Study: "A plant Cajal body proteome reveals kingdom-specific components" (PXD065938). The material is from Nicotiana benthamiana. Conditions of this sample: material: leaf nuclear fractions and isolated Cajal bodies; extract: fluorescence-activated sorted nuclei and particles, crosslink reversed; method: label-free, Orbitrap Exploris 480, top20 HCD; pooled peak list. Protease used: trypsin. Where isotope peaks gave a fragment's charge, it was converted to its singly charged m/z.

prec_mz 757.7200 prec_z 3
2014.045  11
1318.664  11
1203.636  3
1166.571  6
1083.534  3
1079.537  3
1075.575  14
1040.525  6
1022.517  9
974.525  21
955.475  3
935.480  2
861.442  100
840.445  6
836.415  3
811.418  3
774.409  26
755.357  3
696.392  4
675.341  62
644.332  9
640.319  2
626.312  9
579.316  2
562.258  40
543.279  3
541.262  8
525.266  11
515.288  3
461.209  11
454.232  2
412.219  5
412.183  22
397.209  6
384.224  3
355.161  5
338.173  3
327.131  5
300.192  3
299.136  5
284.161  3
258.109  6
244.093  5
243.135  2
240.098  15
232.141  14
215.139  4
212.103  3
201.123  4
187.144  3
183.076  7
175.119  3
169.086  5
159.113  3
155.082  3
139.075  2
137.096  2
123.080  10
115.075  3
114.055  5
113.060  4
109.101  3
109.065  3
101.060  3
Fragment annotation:
m/z 175.119: y1
m/z 232.141: y2
m/z 461.209: y4
m/z 562.258: y5
m/z 675.341: y6
m/z 338.173: y6 2+
m/z 774.409: y7
m/z 861.442: y8
m/z 974.525: y9
m/z 1075.575: y10
m/z 1203.636: y11
m/z 1318.664: y12
m/z 2014.045: y19
m/z 114.055: b1
m/z 258.109: b3
m/z 355.161: b4
m/z 412.183: b5
m/z 525.266: b6
m/z 183.076: b2-H2O
m/z 240.098: b3-H2O
m/z 836.415: b9-H2O
m/z 935.480: b10-H2O
m/z 155.082: int. GP
m/z 187.144: int. TI-CO
m/z 201.123: int. SL
m/z 212.103: int. GPG
m/z 215.139: int. TI
m/z 243.135: int. LE
m/z 244.093: int. DQ
m/z 299.136: int. SGPG
m/z 300.192: int. SLV
m/z 397.209: int. PGLE
Candidates, best first: {"[+42.0106]-ASGPGLESLVDQTISVITNDGR": "99%"}
Mods: acetylation on the N-terminus; Elemental formula: C95H159N27O37; Calculated monoisotopic mass: 2270.1390 Da; Mass error: -0.4 ppm; Intensity explained: 76%; Cleavages seen: 16 of 21; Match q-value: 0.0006; Source protein: U6 snRNA-associated Sm-like protein LSm8 (LOC104238444, A0A1U7XX52); Neutral mass: 2270.138 Da